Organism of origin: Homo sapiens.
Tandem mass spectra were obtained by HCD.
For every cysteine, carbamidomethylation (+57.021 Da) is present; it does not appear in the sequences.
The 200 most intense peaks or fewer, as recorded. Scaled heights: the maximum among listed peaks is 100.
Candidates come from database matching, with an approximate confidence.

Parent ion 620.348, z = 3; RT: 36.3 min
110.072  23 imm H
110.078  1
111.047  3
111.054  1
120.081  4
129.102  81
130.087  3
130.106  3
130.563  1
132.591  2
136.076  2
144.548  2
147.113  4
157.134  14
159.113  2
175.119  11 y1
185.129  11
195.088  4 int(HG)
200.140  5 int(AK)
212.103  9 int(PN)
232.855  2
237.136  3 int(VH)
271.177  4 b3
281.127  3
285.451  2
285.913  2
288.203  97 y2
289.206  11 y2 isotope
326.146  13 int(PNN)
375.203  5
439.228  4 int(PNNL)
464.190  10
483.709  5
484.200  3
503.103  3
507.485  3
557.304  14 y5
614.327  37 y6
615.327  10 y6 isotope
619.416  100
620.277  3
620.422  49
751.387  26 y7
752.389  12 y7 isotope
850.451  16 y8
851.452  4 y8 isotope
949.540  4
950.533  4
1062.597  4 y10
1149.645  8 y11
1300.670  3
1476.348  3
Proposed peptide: AAKPNNLSLVVHGPGDLR at M+1 (good)
Formula: C81H136N26O24
Calculated monoisotopic mass: 1857.0221 Da
Species: Homo sapiens
Precursor neutral mass: 1858.022 Da (M+1 peak)
Order not shown by the fragments: A1-K3, P4-L7, L9-V10, P14-D16